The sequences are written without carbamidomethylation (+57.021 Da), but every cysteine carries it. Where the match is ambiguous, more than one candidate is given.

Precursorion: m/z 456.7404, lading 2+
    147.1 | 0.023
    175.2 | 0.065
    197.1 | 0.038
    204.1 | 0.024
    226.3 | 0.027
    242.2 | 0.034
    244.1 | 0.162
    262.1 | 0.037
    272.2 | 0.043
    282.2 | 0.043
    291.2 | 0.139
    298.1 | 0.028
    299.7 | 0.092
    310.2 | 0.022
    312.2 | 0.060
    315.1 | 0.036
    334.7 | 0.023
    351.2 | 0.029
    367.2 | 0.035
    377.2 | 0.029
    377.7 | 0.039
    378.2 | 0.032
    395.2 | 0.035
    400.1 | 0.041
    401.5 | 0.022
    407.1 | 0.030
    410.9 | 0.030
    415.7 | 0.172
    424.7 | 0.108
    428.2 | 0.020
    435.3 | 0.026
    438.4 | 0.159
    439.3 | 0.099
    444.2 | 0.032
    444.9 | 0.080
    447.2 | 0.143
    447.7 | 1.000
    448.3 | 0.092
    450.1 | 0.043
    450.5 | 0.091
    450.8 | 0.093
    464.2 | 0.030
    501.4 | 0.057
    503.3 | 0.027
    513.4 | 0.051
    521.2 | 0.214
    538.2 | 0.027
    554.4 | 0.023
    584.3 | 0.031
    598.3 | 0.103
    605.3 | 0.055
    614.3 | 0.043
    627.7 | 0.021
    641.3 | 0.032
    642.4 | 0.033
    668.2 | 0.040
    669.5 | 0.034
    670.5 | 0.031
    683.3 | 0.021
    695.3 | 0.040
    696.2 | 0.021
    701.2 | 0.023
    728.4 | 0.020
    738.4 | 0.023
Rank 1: QDAPPLSGK, probability 99%
Mods: none; Chemical formula: C39H65N11O14; Monoisotopic mass: 911.4712 Da; Precursor error: -5.5 ppm; Share of listed intensity explained: 41%; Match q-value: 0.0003; Protein: DNA damage-binding protein 1 (AB1Y20_023502, A0AB34JEM3); Protein's organism: Prymnesium parvum; Measured neutral mass: 911.466 Da; Stretches of unproven order: Q1-D2, P5-L6
Annotated peaks: 147.1 [y1]; 204.1 [y2]; 226.3 [b2-H2O]; 244.1 [b2]; 291.2 [y3]; 298.1 [b3-NH3]; 299.7 [y6++]; 315.1 [b3]; 395.2 [b4-NH3]; 447.7 [p-H2O++]; 501.4 [y5]; 598.3 [y6]; 605.3 [b6-NH3]; 669.5 [y7]

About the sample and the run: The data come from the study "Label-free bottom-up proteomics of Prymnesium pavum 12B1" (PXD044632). The biological material was derived from Prymnesium parvum. Experimental condition: strain: 12B1; material: lyophilized cell pellet; extract: tryptic peptides (urea/SDS lysate). Digestion enzyme: trypsin. Recorded with CID fragmentation (instrument: Orbitrap Fusion). Fragment m/z values are accurate only to about 0.5.